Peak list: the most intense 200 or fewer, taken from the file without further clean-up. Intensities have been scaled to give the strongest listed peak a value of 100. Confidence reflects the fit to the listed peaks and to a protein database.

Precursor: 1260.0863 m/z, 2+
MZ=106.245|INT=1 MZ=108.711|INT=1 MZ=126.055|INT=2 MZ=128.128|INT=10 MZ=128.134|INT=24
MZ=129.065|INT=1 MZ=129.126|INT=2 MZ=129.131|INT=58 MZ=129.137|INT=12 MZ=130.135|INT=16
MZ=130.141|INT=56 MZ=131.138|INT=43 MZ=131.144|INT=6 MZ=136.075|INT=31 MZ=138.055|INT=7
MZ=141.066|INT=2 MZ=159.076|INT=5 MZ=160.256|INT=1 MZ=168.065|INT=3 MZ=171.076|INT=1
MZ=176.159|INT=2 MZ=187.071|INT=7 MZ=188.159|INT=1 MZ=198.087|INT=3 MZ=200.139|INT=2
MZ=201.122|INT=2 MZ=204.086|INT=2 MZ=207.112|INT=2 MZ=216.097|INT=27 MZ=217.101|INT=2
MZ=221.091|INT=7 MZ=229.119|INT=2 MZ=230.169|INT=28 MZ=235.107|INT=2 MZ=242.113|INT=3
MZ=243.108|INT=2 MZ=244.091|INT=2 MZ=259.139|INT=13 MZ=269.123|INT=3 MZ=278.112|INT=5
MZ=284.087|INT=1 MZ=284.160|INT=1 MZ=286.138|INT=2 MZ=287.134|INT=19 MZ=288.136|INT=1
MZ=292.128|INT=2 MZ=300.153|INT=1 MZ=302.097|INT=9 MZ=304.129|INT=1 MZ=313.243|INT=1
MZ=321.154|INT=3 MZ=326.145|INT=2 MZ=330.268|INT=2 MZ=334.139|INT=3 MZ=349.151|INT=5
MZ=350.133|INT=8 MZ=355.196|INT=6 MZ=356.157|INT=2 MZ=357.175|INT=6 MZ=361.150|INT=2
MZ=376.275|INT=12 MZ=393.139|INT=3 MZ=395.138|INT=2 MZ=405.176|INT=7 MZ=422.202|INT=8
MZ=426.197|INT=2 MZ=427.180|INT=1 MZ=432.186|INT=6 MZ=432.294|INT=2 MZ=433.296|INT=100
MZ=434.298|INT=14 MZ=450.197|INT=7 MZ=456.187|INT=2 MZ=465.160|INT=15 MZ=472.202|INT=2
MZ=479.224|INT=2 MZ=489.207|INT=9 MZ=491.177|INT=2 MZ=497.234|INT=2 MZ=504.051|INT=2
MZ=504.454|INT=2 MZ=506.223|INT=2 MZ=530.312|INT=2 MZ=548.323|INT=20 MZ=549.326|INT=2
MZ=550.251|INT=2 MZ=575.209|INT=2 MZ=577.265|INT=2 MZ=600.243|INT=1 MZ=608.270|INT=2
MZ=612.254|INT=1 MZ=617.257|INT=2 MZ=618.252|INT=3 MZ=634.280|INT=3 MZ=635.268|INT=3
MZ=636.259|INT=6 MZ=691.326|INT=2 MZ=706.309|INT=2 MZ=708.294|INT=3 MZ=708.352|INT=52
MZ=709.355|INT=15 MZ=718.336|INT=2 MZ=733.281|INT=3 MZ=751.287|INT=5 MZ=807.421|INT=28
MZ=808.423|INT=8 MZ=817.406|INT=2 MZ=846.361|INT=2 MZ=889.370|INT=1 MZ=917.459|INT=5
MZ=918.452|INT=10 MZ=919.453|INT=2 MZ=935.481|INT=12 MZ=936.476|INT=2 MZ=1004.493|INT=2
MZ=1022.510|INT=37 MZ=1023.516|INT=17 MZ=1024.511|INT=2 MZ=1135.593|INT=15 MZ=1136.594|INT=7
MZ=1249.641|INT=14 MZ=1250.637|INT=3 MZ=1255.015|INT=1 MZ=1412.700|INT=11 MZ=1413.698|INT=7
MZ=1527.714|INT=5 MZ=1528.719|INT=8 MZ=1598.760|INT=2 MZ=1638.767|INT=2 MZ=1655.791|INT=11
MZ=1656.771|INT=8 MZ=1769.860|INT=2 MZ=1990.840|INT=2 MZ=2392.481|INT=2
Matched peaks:
mz,ion
376.275,y1
433.296,y2
548.323,y3
708.352,y4
807.421,y5
935.481,y6
1022.510,y7
1135.593,y8
1249.641,y9
1412.700,y10
1527.714,y11
1598.760,y12
1655.791,y13
159.076,b2
216.097,b3
287.134,b4
450.197,b5
636.259,b7
751.287,b8
530.312,y3-H2O
691.326,y4-NH3
918.452,y6-NH3
1004.493,y7-H2O
1638.767,y13-NH3
141.066,b2-H2O
198.087,b3-H2O
269.123,b4-H2O
432.186,b5-H2O
489.207,b6-H2O
618.252,b7-H2O
733.281,b8-H2O
846.361,b9-H2O
259.139,a4
422.202,a5
608.270,a7
129.065,int GA
187.071,int GE
201.122,int LS
207.112,int AY-CO
221.091,int YG
229.119,int DL
235.107,int AY
244.091,int GAD
278.112,int YN
284.087,int GED-H2O
286.138,int DLG
292.128,int GAY
302.097,int GED
349.151,int GGAY
350.133,int YGE
357.175,int DLGA
393.139,int DYN
465.160,int YGED
506.223,int DYNL
136.075,Imm-Y
230.169,intact tag
128.128,tag reporter
128.134,tag reporter
129.126,tag reporter
129.131,tag reporter
129.137,tag reporter
130.135,tag reporter
130.141,tag reporter
131.138,tag reporter
131.144,tag reporter
217.101,b3 13C
288.136,b4 13C
434.298,y2 13C
549.326,y3 13C
709.355,y4 13C
808.423,y5 13C
919.453,y6-NH3 13C
1023.516,y7 13C
1024.511,y7 13C2
1136.594,y8 13C
1250.637,y9 13C
1413.698,y10 13C
1528.719,y11 13C
Matches:
1) TGGAYGEDLGADYNLSQVC[Carbamidomethyl]DGK[TMT6plex] - 99%
Formula: C103[13C]4H164N27[15N]O40S; Mass error: +3.8 ppm; Share of listed intensity explained: 88%; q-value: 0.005; From protein: Fatty acid synthase (FASN, P49327); Position in protein: 2450-2471; Species: Homo sapiens; Precursor neutral mass: 2518.158 Da; Order not shown by the fragments: T1-G2, G6-E7

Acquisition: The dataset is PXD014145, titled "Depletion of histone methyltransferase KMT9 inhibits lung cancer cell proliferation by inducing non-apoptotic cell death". The sample was prepared from Homo sapiens. Experimental condition: strain: A549; material: cells; time: 3 days after transfection; medium: DMEM with 10% fetal calf serum; mixed conditions: siControl and siKMT9alpha knock-down, 4 replicates each. Protease: trypsin. Acquired on Q Exactive with HCD.